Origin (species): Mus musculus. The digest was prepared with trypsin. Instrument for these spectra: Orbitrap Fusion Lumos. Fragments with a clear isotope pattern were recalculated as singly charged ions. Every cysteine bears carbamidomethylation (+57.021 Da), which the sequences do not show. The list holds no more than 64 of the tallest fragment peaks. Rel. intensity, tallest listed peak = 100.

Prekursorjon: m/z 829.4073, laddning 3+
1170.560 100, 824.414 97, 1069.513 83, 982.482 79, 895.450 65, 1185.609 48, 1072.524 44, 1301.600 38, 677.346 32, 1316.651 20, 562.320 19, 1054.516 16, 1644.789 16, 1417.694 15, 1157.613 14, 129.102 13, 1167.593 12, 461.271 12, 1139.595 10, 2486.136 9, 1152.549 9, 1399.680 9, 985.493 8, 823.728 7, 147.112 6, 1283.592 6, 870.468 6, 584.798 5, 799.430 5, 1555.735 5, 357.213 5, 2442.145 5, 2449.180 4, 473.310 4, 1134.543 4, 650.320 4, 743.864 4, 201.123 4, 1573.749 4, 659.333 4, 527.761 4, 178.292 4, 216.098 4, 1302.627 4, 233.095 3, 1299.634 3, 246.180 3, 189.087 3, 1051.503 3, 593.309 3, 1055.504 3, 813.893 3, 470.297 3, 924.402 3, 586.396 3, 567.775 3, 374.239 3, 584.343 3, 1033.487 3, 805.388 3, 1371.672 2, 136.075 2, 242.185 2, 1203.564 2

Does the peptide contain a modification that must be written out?
None to report.

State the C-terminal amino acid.
It is lysine (K).

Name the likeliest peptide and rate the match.
LKDLNSQADSLMTSSAFDTSQVK (firm)

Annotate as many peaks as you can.
129.102 y1-H2O | 147.112 y1 | 189.087 TS internal | 201.123 SL internal | 216.098 SQ internal | 233.095 MT internal | 242.185 b2 | 246.180 y2 | 357.213 b3 | 374.239 y3 | 461.271 y4 | 470.297 b4 | 527.761 b10-H2O²⁺ | 562.320 y5 | 584.343 b5 | 584.798 b11-NH3²⁺ | 593.309 b11²⁺ | 650.320 b12-NH3²⁺ | 659.333 y6-H2O | 677.346 y6 | 743.864 b14-H2O²⁺ | 799.430 b7 | 823.728 precursor-NH3³⁺ | 824.414 y7 | 870.468 b8 | 895.450 y8 | 982.482 y9 | 985.493 b9 | 1051.503 y10-H2O | 1054.516 b10-H2O | 1055.504 b10-NH3 | 1069.513 y10 | 1072.524 b10 | 1152.549 y11-H2O | 1157.613 a11 | 1167.593 b11-H2O | 1170.560 y11 | 1185.609 b11 | 1283.592 y12-H2O | 1299.634 b12-NH3 | 1301.600 y12 | 1316.651 b12 | 1399.680 b13-H2O | 1417.694 b13 | 1573.749 b15-H2O | 1644.789 b16-H2O

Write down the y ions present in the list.
y1, y2, y3, y4, y5, y6, y7, y8, y9, y10, y11 and y12.

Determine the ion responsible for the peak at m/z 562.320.
m/z 562.320 = y5; the last 5 residues (TSQVK), charge 1+.

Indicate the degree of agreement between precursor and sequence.
Taking 829.4075 as the calculated m/z, the error equals -0.2 ppm.